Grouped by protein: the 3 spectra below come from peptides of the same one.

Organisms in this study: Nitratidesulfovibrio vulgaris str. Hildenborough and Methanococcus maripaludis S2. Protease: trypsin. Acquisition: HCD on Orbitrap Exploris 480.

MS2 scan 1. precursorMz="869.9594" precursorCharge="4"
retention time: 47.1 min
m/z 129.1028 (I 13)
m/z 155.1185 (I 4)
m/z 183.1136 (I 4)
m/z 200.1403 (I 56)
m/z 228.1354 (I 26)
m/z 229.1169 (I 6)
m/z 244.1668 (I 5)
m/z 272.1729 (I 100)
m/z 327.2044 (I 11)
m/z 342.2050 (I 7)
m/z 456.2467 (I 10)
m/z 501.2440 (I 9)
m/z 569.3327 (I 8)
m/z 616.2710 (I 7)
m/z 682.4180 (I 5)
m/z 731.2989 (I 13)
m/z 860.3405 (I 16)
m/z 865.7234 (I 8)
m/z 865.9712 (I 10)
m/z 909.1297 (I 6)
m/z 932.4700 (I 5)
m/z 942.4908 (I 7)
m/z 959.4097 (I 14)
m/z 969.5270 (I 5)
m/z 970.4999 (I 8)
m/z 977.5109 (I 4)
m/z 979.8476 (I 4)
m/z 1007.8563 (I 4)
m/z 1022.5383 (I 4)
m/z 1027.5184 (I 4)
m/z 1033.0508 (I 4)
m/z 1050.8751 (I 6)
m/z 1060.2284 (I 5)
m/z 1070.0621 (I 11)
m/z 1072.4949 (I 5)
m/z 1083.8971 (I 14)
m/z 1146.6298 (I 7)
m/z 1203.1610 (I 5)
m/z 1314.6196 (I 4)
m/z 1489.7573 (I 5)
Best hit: NIVELLAEEVNKAGGINGNKVELIVEDDGGDPR (prob. 99%)
Peak labels: 272.1729 y(2) | 200.1403 a(2) | 228.1354 b(2) | 860.3405 y(8) | 1083.8971 y(31)(3+) | 959.4097 y(9) | 731.2989 y(7) | 327.2044 b(3) | 456.2467 b(4) | 501.2440 y(5) | 569.3327 b(5) | 970.4999 y(18)(2+) | 616.2710 y(6) | 342.2050 internal-IVE | 1050.8751 y(30)(3+) | 682.4180 b(6) | 932.4700 y(27)(3+) | 1203.1610 b(23)(2+) | 1072.4949 y(10) | 1314.6196 y(12) | 1027.5184 y(20)(2+) | 1007.8563 y(29)(3+)

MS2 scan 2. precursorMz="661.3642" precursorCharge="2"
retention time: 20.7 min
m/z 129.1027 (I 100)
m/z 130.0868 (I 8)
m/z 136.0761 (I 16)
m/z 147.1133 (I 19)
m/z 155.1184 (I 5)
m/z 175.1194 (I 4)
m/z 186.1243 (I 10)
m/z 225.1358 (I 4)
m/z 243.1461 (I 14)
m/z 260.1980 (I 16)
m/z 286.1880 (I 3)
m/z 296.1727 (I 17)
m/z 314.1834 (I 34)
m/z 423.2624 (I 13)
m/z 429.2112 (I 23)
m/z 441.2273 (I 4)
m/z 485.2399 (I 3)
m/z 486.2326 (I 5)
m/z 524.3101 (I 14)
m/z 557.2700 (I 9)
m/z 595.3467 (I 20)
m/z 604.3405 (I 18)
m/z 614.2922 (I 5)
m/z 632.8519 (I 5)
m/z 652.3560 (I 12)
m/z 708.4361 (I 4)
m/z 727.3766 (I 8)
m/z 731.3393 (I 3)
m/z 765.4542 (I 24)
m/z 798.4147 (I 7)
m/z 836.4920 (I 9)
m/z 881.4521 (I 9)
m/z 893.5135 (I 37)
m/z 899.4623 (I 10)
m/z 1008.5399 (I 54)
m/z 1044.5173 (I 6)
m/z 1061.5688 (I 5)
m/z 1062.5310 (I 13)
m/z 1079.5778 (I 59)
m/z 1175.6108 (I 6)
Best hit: GGKADGAGIATYLK (prob. 99%)
Peak labels: 129.1027 y(1)-H2O | 1079.5778 y(11) | 1008.5399 y(10) | 893.5135 y(9) | 314.1834 b(4) | 765.4542 y(7) | 429.2112 b(5) | 595.3467 y(5) | 147.1133 y(1) | 604.3405 y(12)(2+) | 296.1727 b(4)-H2O | 136.0761 immonium Y | 260.1980 y(2) | 243.1461 b(3) | 524.3101 y(4) | 423.2624 y(3) | 1062.5310 b(12) | 652.3560 precursor-H2O(2+) | 186.1243 internal-GK | 899.4623 b(11) | 881.4521 b(11)-H2O | 836.4920 y(8) | 557.2700 b(7) | 130.0868 y(1)-NH3 | 727.3766 b(9) | 798.4147 b(10) | 1175.6108 b(13) | 1044.5173 b(12)-H2O | 486.2326 b(6) | 1061.5688 y(11)-H2O | 632.8519 y(13)(2+) | 614.2922 b(8) | 225.1358 b(3)-H2O | 441.2273 b(11)-H2O(2+) | 708.4361 y(6) | 286.1880 a(4)

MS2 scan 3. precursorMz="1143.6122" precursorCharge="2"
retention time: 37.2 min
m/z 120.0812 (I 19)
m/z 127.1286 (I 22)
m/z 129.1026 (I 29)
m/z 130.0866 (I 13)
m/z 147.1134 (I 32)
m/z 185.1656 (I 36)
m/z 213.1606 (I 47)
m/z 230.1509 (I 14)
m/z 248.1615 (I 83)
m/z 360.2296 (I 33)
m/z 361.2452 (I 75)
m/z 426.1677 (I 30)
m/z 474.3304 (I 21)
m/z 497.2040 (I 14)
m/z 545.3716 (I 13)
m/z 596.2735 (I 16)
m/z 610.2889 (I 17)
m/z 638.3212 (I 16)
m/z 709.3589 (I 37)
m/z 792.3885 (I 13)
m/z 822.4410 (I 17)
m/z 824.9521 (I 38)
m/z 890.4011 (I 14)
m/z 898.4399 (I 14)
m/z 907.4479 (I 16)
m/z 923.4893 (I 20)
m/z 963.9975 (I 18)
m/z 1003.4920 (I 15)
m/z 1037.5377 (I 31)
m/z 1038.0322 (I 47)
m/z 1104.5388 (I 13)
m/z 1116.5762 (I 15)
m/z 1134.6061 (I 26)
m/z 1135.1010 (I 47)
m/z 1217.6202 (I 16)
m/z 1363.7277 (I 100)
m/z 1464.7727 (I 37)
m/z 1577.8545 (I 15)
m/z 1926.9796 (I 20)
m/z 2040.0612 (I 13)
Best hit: IVFYDALTPGERDYTAILTK (prob. 99%)
Peak labels: 1363.7277 y(12) | 248.1615 y(2) | 361.2452 y(3) | 213.1606 b(2) | 1038.0322 y(18)(2+)+i | 1135.1010 precursor-NH3(2+) | 824.9521 y(15)(2+) | 709.3589 b(6) | 1464.7727 y(13) | 185.1656 a(2) | 360.2296 b(3) | 147.1134 y(1) | 1037.5377 y(18)(2+) | 426.1677 internal-FYD | 129.1026 y(1)-H2O | 1134.6061 precursor-H2O(2+) | 474.3304 y(4) | 1926.9796 y(17) | 923.4893 b(8) | 120.0812 immonium F | 963.9975 y(17)(2+) | 822.4410 b(7) | 638.3212 b(5) | 1577.8545 y(14) | 230.1509 y(2)-H2O | 497.2040 internal-FYDA | 898.4399 b(16)-NH3(2+) | 545.3716 y(5) | 130.0866 y(1)-NH3

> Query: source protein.
Amino acid ABC transporter, periplasmic-binding protein (DVU_0712, Q72E67, Nitratidesulfovibrio vulgaris).

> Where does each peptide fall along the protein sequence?
NIVELLAEEVNKAGGINGNKVELIVEDDGGDPR (49-81), IVFYDALTPGERDYTAILTK (193-212), GGKADGAGIATYLK (322-335).

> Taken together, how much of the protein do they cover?
67 of 376 residues, which is 18%.